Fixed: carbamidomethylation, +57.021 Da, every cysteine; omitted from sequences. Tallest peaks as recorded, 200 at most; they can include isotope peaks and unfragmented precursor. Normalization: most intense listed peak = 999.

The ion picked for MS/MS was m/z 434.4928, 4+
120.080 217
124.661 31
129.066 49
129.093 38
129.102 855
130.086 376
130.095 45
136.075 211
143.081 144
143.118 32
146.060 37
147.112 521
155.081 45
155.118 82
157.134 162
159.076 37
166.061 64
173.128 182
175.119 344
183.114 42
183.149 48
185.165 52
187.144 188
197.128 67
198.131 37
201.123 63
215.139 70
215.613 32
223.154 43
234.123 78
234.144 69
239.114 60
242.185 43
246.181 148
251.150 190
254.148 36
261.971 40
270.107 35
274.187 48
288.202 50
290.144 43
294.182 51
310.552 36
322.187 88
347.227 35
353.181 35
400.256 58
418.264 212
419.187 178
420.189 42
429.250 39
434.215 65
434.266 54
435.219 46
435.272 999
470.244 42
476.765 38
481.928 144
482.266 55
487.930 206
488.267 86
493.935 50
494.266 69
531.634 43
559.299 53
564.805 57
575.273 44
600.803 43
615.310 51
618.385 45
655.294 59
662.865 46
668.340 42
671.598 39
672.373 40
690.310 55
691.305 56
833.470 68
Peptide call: AAIHTLTGHTNTVATVK
Estimated confidence: 99%
Alternatives: n/a
Elemental formula: C75H127N23O24; Error: -0.2 ppm; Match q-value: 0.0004; Source protein: Pleiotropic regulator 1 (TRIADDRAFT_26014, B3RXB7); Residues: 317-333; Precursor neutral mass: 1733.942 Da
Assigned peaks: y1 (147.112), y2 (246.181), y3 (347.227), y4 (418.264), y6 (618.385), y8 (833.470), y11^2+ (564.805), y14^3+ (493.935), y15^3+ (531.634), b2 (143.081), b5 (494.266), b11^2+ (559.299), y1-H2O (129.102), y1-NH3 (130.086), y4-H2O (400.256), y4-NH3^2+ (201.123), y9-H2O^2+ (476.765), y13-H2O^2+ (662.865), b12-H2O^2+ (600.803), int AIH (322.187)

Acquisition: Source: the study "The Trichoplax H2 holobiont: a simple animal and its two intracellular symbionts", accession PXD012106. Origin (species): Trichoplax sp. H2. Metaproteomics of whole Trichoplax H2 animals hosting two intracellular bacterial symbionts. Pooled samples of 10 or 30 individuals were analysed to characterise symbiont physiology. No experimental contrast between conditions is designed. Enzymatic digestion was performed using trypsin. The fragmentation method was HCD, and the measurements were made on Q Exactive.